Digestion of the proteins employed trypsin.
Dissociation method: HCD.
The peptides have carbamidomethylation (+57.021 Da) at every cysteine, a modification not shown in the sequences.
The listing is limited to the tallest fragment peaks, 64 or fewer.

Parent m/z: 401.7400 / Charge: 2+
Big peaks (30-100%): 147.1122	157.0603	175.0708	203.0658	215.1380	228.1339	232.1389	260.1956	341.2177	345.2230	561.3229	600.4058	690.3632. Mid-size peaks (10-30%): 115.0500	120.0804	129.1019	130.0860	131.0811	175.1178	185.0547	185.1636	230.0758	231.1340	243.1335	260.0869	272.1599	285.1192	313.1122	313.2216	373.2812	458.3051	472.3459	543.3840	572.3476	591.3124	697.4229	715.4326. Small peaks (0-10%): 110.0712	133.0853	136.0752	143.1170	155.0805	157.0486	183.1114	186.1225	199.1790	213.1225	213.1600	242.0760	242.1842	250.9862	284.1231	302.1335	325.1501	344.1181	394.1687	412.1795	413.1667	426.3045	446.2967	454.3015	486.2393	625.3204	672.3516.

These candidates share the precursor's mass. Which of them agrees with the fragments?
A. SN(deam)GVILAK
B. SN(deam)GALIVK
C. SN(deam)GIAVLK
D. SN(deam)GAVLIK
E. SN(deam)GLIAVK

Answer: D
b and y ions that find a matching peak: 6 for A, 7 for B, 7 for C, 9 for D and 6 for E.

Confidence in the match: 0.90
Assignments:
  129.1019 y(1)-18
  130.0860 y(1)-17
  147.1122 y(1)
  175.0708 a(2)
  185.0547 b(2)-18
  185.1636 internal-VL-28
  203.0658 b(2)
  213.1600 internal-VL
  228.1339 internal-GAV
  242.0760 b(3)-18
  242.1842 y(2)-18
  260.0869 b(3)
  260.1956 y(2)
  313.1122 b(4)-18
  341.2177 internal-GAVL
  373.2812 y(3)
  412.1795 b(5)-18
  413.1667 b(5)-17
  472.3459 y(4)
  543.3840 y(5)
  600.4058 y(6)
  715.4326 y(7)